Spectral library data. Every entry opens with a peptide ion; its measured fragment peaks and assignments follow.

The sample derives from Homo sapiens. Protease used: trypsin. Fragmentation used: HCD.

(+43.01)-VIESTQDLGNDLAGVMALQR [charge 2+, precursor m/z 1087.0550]
101.070=6% immonium Q
115.087=7% a1
120.081=17%
127.087=7%
129.103=8%
136.076=7%
143.082=16% b1
147.113=6%
175.119=35% y1
185.165=6%
201.124=10% int DL-CO
211.144=6%
213.160=8%
215.139=6% int IE-CO
229.118=9% int DL
243.134=23% int IE
244.093=7% int QD
256.166=44% b2
286.150=5% y2-NH3
303.178=36% y2
312.155=8% int IES-H2O
329.193=10%
330.165=11% int IES
342.204=6%
345.140=7% int TQD
358.161=7%
358.212=5%
370.106=10%
385.209=43% b3
416.262=31% y3
432.172=15% int STQD
441.145=18%
454.231=12% b4-H2O
472.242=13% b4
487.299=54% y4
533.200=7%
537.268=9%
543.202=7%
545.258=6%
555.280=21% b5-H2O
559.272=7%
561.214=11%
618.340=100% y5
656.288=8%
674.299=30%
701.299=5%
717.412=10% y6
774.430=79% y7
787.385=8%
816.373=14% b7
845.468=48% y8
958.556=24% y9
960.524=7%
986.505=5%
1073.589=16%
1160.092=22%
1173.628=21%
1187.620=18% y11
1216.632=8%
1227.625=6% y12-NH3
1244.644=68% y12
1357.729=19% y13
1472.755=19% y14
1643.924=8%
Confidence: high, 99%